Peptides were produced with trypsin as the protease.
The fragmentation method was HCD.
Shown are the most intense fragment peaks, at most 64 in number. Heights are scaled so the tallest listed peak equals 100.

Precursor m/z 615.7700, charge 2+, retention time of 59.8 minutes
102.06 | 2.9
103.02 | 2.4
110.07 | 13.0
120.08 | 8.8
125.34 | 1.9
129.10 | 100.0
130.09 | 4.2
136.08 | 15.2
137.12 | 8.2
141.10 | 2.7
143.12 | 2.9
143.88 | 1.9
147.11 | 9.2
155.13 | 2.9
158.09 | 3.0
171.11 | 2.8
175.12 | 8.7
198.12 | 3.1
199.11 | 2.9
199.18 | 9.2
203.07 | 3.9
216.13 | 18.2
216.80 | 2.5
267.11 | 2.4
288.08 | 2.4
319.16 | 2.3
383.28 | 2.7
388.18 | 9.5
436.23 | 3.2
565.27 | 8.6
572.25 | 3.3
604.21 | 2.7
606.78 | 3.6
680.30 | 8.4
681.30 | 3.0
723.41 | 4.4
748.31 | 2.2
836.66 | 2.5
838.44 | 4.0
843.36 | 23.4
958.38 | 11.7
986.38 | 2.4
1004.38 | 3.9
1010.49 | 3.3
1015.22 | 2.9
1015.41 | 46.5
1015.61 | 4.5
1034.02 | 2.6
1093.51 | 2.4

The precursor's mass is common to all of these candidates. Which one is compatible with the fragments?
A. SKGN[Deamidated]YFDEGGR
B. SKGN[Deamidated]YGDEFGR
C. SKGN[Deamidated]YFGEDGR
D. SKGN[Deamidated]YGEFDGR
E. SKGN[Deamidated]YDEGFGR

Result: E, SKGN[Deamidated]YDEGFGR.

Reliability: very strong
Identified fragments:
y1: 175.12
y4: 436.23
y5: 565.27
y6: 680.30
y7: 843.36
y8: 958.38
y9: 1015.41
y10^2: 572.25
b2: 216.13
b4: 388.18
y1-17: 158.09
b2-18: 198.12
b2-17: 199.11
imm(E): 102.06
imm(F): 120.08
imm(Y): 136.08